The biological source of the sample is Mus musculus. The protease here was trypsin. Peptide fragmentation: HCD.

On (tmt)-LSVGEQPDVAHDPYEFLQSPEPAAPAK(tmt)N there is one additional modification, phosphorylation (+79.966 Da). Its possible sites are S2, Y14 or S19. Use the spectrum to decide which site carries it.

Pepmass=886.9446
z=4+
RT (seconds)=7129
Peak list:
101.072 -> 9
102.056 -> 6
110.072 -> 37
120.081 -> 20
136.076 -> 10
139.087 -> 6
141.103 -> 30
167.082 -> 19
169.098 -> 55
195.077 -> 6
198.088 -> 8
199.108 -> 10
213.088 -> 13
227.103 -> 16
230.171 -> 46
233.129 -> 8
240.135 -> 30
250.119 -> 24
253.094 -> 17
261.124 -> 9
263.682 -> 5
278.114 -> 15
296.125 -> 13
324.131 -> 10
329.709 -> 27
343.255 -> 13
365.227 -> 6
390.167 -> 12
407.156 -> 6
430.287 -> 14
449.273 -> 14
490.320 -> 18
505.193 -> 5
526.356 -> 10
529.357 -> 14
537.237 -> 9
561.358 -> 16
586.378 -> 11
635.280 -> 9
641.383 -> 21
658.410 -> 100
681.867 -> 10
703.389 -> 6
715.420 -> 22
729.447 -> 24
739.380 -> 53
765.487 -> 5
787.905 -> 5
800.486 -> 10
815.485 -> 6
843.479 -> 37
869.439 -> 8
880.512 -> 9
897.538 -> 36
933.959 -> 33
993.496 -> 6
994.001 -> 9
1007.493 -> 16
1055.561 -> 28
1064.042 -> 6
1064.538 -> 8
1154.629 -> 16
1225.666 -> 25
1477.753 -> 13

S19 is the site: (tmt)-LSVGEQPDVAHDPYEFLQS(ph)PEPAAPAK(tmt)N. Agreement with b14²⁺ at 869.439, b15²⁺ at 933.959 and b16²⁺ at 1007.493 is found for S19 but not for Y14. When tested against b12²⁺ at 739.380, b6 at 843.479 and b15²⁺ at 933.959, the placement at S19 holds and the placement at S2 does not.

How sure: 0.99
Peaks accounted for:
imm Q 101.072
imm E 102.056
imm H 110.072
imm F 120.081
imm Y 136.076
int PA-CO 141.103
int PA 169.098
int PE-CO 199.108
int PD 213.088
int PE 227.103
intact tag 230.171
int PY-CO 233.129
int PAA 240.135
int HD 253.094
int PY 261.124
int AHD 324.131
y4²⁺ 329.709
b1 343.255
y5²⁺ 365.227
int PYE 390.167
b2 430.287
y7²⁺ 449.273
y2 490.320
int DPYE 505.193
int PAK(tmt) 526.356
b3 529.357
int PYEF 537.237
y3 561.358
b4 586.378
int PDVAHD 635.280
y4-NH3 641.383
y4 658.410
b11²⁺ 681.867
b5 715.420
y5 729.447
b12²⁺ 739.380
int PAAPAK(tmt) 765.487
b13²⁺ 787.905
y6 800.486
a6 815.485
b6 843.479
b14²⁺ 869.439
y7-NH3 880.512
y7 897.538
b15²⁺ 933.959
b16²⁺ 1007.493
b8 1055.561
b17²⁺ 1064.042
b17²⁺ iso1 1064.538
b9 1154.629
b10 1225.666
b12 1477.753